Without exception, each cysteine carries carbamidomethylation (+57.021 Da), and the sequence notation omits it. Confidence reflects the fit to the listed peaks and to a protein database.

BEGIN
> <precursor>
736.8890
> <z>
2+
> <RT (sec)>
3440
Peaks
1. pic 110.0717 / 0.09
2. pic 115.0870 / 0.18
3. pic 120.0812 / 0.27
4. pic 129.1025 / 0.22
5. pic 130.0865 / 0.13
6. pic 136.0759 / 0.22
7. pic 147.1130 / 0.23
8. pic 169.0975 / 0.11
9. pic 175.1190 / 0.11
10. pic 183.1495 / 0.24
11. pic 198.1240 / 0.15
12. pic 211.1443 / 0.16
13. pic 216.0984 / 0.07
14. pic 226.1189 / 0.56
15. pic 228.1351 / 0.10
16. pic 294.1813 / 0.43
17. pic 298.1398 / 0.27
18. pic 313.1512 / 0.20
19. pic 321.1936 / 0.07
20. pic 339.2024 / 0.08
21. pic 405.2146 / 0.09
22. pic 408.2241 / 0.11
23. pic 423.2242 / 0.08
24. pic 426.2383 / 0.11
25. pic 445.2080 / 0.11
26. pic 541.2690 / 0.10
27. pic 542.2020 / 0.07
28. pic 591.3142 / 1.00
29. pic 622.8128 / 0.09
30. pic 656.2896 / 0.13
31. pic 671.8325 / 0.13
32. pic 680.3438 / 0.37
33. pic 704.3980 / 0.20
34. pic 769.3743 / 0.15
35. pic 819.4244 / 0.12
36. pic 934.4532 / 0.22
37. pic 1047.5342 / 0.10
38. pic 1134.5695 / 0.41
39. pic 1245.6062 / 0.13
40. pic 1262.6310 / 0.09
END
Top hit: LPQSLDDIPAEFK (99%)
Modifications: none; Calculated mass: 1471.7559 Da; Mass error: +5.1 ppm; Matched intensity: 89%; Bonds covered: 11 of 12; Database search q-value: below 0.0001; Measured neutral mass: 1471.763 Da; Order not fixed by the main ion series: P9-A10
Fragment assignments:
120.0812  imm(F)
129.1025  y1-H2O
130.0865  y1-NH3
147.1130  y1
169.0975  int PA
183.1495  a2
198.1240  int PQ-CO
211.1443  b2
216.0984  int QS
226.1189  int PQ
294.1813  y2
298.1398  int PAE
313.1512  int PQS
321.1936  b3-H2O
339.2024  b3
405.2146  y3-H2O
408.2241  b4-H2O
423.2242  y3
426.2383  b4
445.2080  int PAEF
591.3142  y5
622.8128  y11-H2O^2+
656.2896  int PQSLDD
671.8325  y12-NH3^2+
680.3438  y12^2+
704.3980  y6
769.3743  b7
819.4244  y7
934.4532  y8
1047.5342  y9
1134.5695  y10
1245.6062  y11-NH3
1262.6310  y11

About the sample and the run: The enzyme used for digestion was trypsin. How were the ions fragmented? By HCD.